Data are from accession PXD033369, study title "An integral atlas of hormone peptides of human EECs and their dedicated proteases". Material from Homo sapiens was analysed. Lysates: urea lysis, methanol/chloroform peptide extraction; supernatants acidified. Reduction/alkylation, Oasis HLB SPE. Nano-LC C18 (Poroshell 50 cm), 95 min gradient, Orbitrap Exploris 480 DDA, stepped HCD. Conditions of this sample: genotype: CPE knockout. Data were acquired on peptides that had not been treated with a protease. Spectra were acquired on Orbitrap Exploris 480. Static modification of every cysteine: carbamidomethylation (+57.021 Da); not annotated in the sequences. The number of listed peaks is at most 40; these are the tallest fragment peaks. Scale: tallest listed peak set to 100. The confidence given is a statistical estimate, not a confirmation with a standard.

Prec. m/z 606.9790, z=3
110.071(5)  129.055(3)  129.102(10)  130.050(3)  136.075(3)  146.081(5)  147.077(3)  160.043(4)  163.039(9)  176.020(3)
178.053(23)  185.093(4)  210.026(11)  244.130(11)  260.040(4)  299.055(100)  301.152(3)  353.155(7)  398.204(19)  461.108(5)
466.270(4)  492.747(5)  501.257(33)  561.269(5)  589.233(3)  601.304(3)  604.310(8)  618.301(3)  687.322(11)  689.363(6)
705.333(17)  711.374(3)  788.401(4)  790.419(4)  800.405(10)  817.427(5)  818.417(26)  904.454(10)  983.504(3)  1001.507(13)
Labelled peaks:
y1 +Q: 147.08
y2 +P: 244.13
y3 +G: 301.15
y4 +P: 398.20
y5 +Y: 561.27
y6 +K: 689.36
y7 +Q: 817.43
y8 +S: 904.45
y9 +P: 1001.51
y9 2+: 501.26
b3 +NTH: 353.16
b6 +PPA: 618.30
b7 +S: 705.33
b8 +L: 818.42
b15 2+: 788.40
y1-NH3: 130.05
y9-H2O: 983.50
b7-H2O: 687.32
b8-H2O: 800.41
b10-H2O 2+: 492.75
a8: 790.42
internal PS: 185.09
internal PPASL: 466.27
internal PSQKY: 604.31
imm(H): 110.07
imm(Y): 136.08
Putative peptide: NTHPPASLPSQKYPGPQ
ID confidence: confident, 99%
PTMs: none
Formula: C81H123N23O25
Calculated monoisotopic mass: 1817.9060 Da
Bond coverage: 12 of 16
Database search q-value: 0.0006
Neutral mass: 1817.915 Da
Residues whose order the peaks leave open: N1-H3, P4-A6